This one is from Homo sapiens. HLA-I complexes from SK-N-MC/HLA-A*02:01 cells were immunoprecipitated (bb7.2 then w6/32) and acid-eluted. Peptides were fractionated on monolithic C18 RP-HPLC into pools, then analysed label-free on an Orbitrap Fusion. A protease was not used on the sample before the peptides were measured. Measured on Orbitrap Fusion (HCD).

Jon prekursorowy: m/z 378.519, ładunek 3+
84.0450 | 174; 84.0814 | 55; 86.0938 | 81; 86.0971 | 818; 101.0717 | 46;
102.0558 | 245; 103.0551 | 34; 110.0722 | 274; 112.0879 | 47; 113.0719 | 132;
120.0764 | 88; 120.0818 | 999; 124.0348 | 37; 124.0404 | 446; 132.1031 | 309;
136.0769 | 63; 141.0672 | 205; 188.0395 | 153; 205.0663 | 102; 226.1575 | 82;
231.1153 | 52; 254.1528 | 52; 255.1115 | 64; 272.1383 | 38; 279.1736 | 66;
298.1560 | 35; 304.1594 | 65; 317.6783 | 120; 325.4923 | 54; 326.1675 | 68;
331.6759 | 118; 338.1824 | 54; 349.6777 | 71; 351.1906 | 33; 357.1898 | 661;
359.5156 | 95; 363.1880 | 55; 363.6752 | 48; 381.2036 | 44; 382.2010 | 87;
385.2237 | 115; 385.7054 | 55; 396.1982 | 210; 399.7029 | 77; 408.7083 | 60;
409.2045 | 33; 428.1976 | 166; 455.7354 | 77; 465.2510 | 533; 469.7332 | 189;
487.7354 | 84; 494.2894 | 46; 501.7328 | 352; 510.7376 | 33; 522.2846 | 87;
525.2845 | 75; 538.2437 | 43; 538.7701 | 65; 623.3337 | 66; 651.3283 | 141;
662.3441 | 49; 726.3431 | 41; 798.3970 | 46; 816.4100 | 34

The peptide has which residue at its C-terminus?
L/I = leucine or isoleucine.

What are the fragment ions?
132.10 -> y1, 279.17 -> y2, 351.19 -> y5++, 816.41 -> y6, 408.71 -> y6++, 465.25 -> y7++, 538.77 -> y8++, 359.52 -> y8+++, 205.07 -> b2, 726.34 -> b6, 363.68 -> b6++, 428.20 -> b7++, 501.73 -> b8++, 798.40 -> y6-H2O, 399.70 -> y6-H2O++, 141.07 -> b2-CH4SO, 254.15 -> b3-CH4SO, 525.28 -> b5-CH4SO, 662.34 -> b6-CH4SO, 357.19 -> parent-CH4SO+++, 272.14 -> DR internal, 385.22 -> LDR internal, 522.28 -> LDRH internal, 538.24 -> DRHE internal, 84.05 -> immonium E-H2O, 86.10 -> immonium L/I, 102.06 -> immonium E, 110.07 -> immonium H, 112.09 -> immonium R-NH3, 120.08 -> immonium F

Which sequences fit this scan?
GM[Oxidation]LDRHEFL
Certainty: 0.99